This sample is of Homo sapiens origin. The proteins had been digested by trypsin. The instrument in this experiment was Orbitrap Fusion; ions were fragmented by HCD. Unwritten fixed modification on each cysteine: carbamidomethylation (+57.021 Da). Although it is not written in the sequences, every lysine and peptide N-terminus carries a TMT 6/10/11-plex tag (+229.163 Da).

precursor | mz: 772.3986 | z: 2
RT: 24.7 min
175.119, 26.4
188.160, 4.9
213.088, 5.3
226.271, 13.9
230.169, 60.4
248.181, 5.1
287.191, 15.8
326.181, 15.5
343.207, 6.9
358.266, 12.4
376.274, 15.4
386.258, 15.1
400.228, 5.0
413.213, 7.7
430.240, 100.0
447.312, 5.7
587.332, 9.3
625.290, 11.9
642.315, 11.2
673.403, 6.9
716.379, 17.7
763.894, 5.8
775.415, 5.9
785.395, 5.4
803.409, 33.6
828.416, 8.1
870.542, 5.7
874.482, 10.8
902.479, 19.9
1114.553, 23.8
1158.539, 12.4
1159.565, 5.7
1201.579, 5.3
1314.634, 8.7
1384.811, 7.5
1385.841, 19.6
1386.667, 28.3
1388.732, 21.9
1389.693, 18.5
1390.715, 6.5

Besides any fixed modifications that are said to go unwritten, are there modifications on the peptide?
None to report.

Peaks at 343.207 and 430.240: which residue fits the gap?
Subtraction gives 87.033, which matches the residue mass of serine (S) (87.032).

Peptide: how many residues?
The peptide is 13 residues long.

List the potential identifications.
GVSNESVPDSPAR
Estimated confidence: almost certain, 99%
Close rivals: none found

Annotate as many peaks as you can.
y(1) 175.119, PD internal 213.088, whole tag 230.169, b(1) 287.191, y(3)-NH3 326.181, y(3) 343.207, a(2) 358.266, b(2) 386.258, y(4)-NH3 413.213, y(4) 430.240, b(4) 587.332, y(6)-NH3 625.290, y(6) 642.315, b(5) 716.379, precursor-NH3++ 763.894, a(6) 775.415, b(6)-H2O 785.395, b(6) 803.409, y(8) 828.416, a(7) 874.482, b(7) 902.479, b(9) 1114.553, y(11) 1158.539, b(10) 1201.579

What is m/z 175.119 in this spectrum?
The annotation at m/z 175.119 is y(1), which stands for the last residue (R), charge 1+.

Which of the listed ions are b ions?
b1, b2, b4, b5, b6, b7, b9 and b10.

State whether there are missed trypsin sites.
No missed sites.